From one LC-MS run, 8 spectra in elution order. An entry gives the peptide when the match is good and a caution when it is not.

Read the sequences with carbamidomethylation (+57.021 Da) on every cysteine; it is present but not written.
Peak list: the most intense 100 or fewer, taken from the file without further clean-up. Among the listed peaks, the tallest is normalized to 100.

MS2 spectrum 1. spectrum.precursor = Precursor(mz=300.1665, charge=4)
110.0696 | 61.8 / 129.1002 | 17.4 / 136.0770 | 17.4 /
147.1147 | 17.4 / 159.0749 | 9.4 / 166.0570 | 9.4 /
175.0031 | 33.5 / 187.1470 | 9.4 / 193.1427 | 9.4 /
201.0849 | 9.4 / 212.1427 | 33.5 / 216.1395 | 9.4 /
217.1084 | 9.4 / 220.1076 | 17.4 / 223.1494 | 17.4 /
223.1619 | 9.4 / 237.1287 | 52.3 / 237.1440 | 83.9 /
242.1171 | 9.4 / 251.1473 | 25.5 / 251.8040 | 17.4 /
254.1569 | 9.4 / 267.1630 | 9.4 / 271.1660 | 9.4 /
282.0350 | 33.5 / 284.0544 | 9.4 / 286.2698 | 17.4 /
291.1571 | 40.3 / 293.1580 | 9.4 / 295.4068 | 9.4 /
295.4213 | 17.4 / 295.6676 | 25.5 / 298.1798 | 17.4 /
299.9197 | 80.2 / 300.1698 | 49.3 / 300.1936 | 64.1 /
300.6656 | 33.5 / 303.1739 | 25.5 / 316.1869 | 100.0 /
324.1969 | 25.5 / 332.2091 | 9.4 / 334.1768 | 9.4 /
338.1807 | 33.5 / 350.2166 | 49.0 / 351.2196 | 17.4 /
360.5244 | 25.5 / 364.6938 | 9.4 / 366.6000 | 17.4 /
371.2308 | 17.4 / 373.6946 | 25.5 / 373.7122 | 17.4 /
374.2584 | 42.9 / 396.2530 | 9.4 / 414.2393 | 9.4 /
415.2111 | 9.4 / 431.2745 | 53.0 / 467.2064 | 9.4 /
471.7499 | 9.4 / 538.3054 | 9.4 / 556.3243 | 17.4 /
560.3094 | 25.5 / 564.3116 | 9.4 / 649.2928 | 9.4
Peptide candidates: {"VHITDAEKQR via the M+1 peak": 0.99}
Formula: C50H85N17O17
Annotated peaks: 303.1739 [y2]; 431.2745 [y3]; 216.1395 [y3(2+)]; 560.3094 [y4]; 316.1869 [y5(2+)]; 373.6946 [y6(2+)]; 237.1287 [b2]; 350.2166 [b3]; 414.2393 [y3-17]; 364.6938 [y6-18(2+)]; 415.2111 [y7-18(2+)]; 471.7499 [y8-18(2+)]; 110.0696 [b2-18(2+)]; 332.2091 [b3-18]; 295.4068 [prec-18(4+)]; 295.6676 [prec-17(4+)]; 351.2196 [b3 M+1]

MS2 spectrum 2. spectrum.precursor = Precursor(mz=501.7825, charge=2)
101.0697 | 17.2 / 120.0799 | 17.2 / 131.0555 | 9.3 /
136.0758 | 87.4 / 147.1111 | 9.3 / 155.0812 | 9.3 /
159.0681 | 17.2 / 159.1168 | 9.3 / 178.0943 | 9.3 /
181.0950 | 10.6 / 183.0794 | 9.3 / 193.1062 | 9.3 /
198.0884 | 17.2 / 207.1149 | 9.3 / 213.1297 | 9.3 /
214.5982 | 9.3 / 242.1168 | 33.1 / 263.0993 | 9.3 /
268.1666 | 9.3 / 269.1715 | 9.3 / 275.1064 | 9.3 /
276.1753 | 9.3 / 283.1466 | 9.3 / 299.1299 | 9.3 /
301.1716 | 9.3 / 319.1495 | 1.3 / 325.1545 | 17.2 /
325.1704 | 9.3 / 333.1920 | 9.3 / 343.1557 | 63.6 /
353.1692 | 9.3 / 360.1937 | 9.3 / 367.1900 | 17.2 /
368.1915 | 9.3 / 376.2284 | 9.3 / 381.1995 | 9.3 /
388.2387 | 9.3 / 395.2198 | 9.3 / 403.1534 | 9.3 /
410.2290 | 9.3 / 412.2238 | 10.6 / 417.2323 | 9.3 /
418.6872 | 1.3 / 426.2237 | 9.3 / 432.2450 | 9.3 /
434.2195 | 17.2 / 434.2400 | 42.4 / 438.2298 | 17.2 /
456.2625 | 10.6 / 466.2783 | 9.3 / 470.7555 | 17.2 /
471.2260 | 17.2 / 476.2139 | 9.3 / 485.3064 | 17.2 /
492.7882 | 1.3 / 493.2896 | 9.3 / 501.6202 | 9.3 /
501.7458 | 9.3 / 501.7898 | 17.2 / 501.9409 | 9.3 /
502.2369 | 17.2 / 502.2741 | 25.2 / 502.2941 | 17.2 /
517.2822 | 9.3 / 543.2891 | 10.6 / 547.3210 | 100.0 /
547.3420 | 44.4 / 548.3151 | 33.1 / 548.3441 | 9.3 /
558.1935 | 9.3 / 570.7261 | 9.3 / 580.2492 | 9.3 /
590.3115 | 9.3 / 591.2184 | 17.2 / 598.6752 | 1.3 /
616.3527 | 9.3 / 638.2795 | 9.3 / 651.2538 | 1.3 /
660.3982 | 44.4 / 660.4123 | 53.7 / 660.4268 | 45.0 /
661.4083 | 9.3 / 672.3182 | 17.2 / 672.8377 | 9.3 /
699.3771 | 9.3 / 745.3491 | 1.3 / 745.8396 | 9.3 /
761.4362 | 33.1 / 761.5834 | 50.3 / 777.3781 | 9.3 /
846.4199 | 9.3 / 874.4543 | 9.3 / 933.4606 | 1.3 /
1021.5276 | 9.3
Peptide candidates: {"[+26.0157]-TNTIITASR": 0.85, "something else": 0.15}
Precursor mass error: -0.1 ppm
Annotated peaks: 333.1920 [y3]; 434.2400 [y4]; 547.3210 [y5]; 660.3982 [y6]; 761.4362 [y7]; 242.1168 [b2]; 343.1557 [b3]; 456.2625 [b4]; 325.1545 [b3-18]; 438.2298 [b4-18]; 492.7882 [prec-18(2+)]; 493.2896 [prec-17(2+)]; 501.7898 [prec(2+)]; 548.3151 [y5 M+1]; 661.4083 [y6 M+1]

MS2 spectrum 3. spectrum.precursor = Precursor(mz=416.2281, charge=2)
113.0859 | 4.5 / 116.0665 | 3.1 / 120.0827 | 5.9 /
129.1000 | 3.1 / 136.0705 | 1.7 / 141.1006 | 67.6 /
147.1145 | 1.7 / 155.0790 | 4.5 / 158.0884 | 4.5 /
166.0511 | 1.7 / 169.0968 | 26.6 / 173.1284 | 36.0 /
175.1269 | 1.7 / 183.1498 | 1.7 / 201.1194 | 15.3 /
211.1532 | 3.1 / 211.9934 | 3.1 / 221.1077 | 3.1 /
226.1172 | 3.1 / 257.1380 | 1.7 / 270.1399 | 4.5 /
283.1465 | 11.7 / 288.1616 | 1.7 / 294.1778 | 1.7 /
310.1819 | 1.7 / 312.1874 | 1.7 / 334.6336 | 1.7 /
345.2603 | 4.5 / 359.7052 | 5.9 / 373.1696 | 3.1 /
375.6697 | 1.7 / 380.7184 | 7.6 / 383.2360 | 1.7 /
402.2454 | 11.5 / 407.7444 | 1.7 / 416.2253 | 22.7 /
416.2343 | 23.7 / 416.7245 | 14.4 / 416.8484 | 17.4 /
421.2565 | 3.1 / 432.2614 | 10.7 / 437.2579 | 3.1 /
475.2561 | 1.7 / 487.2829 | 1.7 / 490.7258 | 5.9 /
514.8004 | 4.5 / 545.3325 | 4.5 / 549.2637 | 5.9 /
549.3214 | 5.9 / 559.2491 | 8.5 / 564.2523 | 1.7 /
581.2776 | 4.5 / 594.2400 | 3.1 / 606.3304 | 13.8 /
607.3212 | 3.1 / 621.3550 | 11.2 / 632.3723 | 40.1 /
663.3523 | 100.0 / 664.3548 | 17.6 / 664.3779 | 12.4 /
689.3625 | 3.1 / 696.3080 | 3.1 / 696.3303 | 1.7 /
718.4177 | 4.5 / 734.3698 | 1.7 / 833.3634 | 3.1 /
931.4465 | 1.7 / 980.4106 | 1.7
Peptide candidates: {"[+26.0157]-AAGGFGGIR": 0.85, "something else": 0.15}
Precursor mass error: +2.1 ppm
Annotated peaks: 402.2454 [y4]; 549.3214 [y5]; 606.3304 [y6]; 663.3523 [y7]; 169.0968 [b2]; 226.1172 [b3]; 283.1465 [b4]; 158.0884 [y1-17]; 141.1006 [a2]; 416.2253 [prec(2+)]; 120.0827 [immonium F]; 416.7245 [prec(2+) M+1]; 664.3548 [y7 M+1]

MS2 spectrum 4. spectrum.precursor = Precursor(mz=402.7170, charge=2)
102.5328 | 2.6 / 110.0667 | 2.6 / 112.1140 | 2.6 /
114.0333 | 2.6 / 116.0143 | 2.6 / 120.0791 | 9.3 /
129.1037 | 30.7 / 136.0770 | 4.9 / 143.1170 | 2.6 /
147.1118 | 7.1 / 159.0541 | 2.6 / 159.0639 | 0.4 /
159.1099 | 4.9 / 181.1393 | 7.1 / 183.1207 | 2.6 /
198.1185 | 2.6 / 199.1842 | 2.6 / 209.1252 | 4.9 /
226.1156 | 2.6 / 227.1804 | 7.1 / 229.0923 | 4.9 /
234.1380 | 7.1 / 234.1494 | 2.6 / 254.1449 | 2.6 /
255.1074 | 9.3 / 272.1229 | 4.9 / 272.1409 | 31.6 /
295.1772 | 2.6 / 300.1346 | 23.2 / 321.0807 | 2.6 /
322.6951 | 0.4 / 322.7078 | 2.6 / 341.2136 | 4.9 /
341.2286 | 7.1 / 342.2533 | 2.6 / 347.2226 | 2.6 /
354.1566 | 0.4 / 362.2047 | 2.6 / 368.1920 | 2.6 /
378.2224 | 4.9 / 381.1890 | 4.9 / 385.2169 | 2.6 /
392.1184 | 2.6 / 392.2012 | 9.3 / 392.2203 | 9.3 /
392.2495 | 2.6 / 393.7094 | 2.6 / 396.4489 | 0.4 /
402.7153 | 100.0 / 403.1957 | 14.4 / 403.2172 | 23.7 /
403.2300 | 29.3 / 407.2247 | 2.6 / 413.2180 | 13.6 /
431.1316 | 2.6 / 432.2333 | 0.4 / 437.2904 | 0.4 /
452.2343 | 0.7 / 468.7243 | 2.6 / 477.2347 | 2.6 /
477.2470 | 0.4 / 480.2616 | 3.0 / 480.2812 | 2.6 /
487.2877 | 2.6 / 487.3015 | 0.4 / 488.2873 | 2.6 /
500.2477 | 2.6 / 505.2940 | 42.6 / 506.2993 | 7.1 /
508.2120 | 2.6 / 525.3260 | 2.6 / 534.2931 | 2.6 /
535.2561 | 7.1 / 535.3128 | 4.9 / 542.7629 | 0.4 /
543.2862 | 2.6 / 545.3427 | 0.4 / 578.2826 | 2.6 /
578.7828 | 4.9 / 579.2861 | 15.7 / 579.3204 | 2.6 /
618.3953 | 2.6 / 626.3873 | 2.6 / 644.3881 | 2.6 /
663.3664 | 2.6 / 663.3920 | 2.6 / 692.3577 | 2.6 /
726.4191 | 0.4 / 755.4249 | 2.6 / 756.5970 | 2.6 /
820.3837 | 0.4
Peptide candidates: no reliable match

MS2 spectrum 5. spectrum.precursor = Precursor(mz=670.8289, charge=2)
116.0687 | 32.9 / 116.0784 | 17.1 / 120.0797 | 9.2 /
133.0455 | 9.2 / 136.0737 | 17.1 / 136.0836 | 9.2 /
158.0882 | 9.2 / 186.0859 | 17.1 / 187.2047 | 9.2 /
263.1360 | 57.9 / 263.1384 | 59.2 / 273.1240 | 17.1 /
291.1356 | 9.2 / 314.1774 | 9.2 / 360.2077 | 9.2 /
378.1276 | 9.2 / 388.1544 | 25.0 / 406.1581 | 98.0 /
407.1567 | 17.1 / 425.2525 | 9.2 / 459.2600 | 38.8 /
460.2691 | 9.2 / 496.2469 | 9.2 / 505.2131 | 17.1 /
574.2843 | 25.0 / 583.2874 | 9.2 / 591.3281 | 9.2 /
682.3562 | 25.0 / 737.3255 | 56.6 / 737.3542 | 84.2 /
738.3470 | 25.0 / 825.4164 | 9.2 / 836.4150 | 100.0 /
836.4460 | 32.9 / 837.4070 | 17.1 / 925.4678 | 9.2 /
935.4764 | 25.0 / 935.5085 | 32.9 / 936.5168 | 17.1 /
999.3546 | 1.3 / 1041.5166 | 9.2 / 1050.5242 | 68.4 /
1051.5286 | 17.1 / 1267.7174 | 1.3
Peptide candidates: {"[+42.0106]-TFDVVYDVAGGR": 0.80, "something else": 0.20}
Annotated peaks: 360.2077 [y4]; 459.2600 [y5]; 574.2843 [y6]; 737.3542 [y7]; 836.4150 [y8]; 935.5085 [y9]; 1050.5242 [y10]; 291.1356 [b2]; 406.1581 [b3]; 505.2131 [b4]; 158.0882 [y1-17]; 273.1240 [b2-18]; 388.1544 [b3-18]; 116.0687 [a1]; 263.1384 [a2]; 186.0859 [int AGG]; 120.0797 [immonium F]; 136.0737 [immonium Y]; 407.1567 [b3 M+1]; 460.2691 [y5 M+1]; 738.3470 [y7 M+1]; 837.4070 [y8 M+1]; 936.5168 [y9 M+1]; 1051.5286 [y10 M+1]

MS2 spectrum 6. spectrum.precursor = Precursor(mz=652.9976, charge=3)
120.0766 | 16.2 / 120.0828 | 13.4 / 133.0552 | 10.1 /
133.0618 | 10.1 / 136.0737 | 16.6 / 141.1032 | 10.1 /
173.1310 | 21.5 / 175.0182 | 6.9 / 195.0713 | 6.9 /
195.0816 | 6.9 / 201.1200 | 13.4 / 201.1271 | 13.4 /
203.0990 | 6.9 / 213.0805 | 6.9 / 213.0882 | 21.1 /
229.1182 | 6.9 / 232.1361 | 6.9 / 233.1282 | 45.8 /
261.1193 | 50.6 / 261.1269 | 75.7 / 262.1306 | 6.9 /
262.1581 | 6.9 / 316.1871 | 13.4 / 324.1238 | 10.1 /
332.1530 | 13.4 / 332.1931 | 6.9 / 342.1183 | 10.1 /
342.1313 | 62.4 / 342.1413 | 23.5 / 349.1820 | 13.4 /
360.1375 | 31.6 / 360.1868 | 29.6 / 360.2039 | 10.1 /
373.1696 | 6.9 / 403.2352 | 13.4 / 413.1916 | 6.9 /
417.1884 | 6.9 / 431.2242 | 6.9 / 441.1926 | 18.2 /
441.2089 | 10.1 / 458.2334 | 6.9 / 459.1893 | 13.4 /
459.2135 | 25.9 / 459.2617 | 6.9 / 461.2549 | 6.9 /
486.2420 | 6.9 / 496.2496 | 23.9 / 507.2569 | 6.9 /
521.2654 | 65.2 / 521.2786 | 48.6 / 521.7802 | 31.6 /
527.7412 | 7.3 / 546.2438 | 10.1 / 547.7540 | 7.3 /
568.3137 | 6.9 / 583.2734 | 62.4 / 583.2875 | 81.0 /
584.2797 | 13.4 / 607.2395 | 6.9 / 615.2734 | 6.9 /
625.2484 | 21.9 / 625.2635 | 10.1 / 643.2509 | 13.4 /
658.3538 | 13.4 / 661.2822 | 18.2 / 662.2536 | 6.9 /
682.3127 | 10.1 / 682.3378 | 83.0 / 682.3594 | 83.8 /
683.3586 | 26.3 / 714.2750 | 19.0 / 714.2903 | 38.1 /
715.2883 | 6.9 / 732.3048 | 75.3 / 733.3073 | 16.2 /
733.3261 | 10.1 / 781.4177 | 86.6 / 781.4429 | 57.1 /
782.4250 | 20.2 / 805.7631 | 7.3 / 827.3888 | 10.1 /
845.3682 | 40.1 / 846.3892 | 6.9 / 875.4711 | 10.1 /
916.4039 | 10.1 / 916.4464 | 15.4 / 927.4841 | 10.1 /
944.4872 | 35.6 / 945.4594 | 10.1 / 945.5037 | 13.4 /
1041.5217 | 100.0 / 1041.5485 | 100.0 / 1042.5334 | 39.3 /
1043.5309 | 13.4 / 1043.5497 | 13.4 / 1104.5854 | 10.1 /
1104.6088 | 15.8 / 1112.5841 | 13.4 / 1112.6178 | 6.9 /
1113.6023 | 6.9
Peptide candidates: {"[+42.0106]-STEVSDALAPYVVSFSSR": 0.85, "something else": 0.15}
Formula: C86H133N21O31; Precursor mass error: +11.9 ppm
Annotated peaks: 262.1581 [y2]; 349.1820 [y3]; 496.2496 [y4]; 583.2875 [y5]; 682.3594 [y6]; 781.4177 [y7]; 944.4872 [y8]; 1041.5485 [y9]; 521.2654 [y9(2+)]; 1112.5841 [y10]; 360.1375 [b3]; 459.2135 [b4]; 546.2438 [b5]; 661.2822 [b6]; 732.3048 [b7]; 845.3682 [b8]; 916.4464 [b9]; 927.4841 [y8-17]; 213.0882 [b2-18]; 342.1313 [b3-18]; 441.1926 [b4-18]; 643.2509 [b6-18]; 714.2903 [b7-18]; 827.3888 [b8-18]; 203.0990 [a2]; 332.1530 [a3]; 201.1271 [int EV-28]; 229.1182 [int EV]; 233.1282 [int PY-28]; 261.1269 [int PY]; 373.1696 [int VSDA]; 431.2242 [int APYV]; 459.2617 [int PYVV]; 120.0828 [immonium F]; 136.0737 [immonium Y]; 262.1306 [int PY M+1]; 683.3586 [y6 M+1]; 715.2883 [b7-18 M+1]; 733.3073 [b7 M+1]; 782.4250 [y7 M+1]; 945.5037 [y8 M+1]; 1113.6023 [y10 M+1]

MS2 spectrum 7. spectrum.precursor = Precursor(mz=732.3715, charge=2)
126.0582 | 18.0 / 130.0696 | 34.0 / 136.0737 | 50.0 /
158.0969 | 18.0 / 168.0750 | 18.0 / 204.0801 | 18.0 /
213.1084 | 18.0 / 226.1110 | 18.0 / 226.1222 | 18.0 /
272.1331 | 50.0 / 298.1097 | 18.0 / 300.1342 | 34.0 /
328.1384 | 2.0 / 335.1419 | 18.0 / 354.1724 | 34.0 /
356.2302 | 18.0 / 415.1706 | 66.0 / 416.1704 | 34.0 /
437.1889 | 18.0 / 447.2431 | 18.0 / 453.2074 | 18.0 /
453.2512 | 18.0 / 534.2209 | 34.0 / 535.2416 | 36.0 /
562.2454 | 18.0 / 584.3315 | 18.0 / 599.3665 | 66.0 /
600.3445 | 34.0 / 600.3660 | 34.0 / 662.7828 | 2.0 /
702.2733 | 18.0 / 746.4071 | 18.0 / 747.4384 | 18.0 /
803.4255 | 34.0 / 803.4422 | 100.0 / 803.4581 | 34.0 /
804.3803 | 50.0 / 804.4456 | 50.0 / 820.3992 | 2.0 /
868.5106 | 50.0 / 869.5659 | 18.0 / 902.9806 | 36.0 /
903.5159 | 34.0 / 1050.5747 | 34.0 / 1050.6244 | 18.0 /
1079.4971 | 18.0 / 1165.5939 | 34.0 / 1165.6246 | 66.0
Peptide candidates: {"[+26.0157]-SWDFVGFPQQVK": 0.90}
Precursor mass error: +2.7 ppm
Annotated peaks: 599.3665 [y5]; 746.4071 [y6]; 803.4422 [y7]; 300.1342 [b2]; 415.1706 [b3]; 562.2454 [b4]; 356.2302 [y3-18]; 272.1331 [a2]; 453.2512 [int PQQV]; 416.1704 [b3 M+1]; 600.3660 [y5 M+1]; 804.4456 [y7 M+1]

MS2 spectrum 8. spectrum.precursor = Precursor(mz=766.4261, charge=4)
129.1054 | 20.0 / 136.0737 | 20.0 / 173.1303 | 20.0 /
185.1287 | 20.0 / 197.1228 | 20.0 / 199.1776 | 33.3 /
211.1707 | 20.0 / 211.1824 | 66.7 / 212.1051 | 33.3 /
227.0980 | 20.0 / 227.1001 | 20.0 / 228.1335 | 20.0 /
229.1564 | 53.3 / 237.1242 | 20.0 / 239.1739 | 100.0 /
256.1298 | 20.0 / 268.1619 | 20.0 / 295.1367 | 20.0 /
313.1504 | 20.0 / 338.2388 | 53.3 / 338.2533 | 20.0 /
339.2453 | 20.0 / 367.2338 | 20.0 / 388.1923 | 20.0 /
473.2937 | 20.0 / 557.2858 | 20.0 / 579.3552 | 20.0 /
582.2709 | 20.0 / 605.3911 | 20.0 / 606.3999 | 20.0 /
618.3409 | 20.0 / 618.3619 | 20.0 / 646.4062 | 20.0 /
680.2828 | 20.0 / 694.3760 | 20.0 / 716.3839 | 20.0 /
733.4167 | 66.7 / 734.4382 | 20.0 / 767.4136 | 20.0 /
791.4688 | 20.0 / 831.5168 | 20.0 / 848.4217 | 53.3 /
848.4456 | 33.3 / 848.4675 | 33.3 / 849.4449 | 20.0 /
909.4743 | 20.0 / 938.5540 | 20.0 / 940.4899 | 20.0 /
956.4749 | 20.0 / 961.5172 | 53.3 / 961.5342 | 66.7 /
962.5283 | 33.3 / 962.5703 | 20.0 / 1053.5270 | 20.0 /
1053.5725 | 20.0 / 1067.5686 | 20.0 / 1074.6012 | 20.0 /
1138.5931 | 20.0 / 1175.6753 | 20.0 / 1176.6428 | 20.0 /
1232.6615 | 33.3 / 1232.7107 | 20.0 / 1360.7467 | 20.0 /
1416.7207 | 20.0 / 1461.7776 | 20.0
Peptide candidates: {"[+26.0157]-VLVPVAPELLAFDPNTGAGTIIDSGTVITR": 0.40, "something else": 0.60}
Annotated peaks: 646.4062 [y6]; 733.4167 [y7]; 848.4456 [y8]; 961.5342 [y9]; 1074.6012 [y10]; 1175.6753 [y11]; 1232.6615 [y12]; 1360.7467 [y14]; 1461.7776 [y15]; 239.1739 [b2]; 338.2388 [b3]; 605.3911 [b6]; 831.5168 [b8]; 716.3839 [y7-17]; 211.1824 [a2]; 268.1619 [int PVA]; 295.1367 [int PNT-18]; 313.1504 [int PNT]; 367.2338 [int VPVA]; 339.2453 [b3 M+1]; 849.4449 [y8 M+1]; 962.5283 [y9 M+1]

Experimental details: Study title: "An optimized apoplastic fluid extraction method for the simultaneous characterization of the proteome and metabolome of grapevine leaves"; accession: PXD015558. The sample derives from Vitis vinifera. Sample conditions: material: leaf apoplastic fluid; extract: apoplastic proteins, methanol/ammonium acetate precipitated, in-gel trypsin digest. Digestion was done with trypsin. MS/MS acquired on TripleTOF 6600.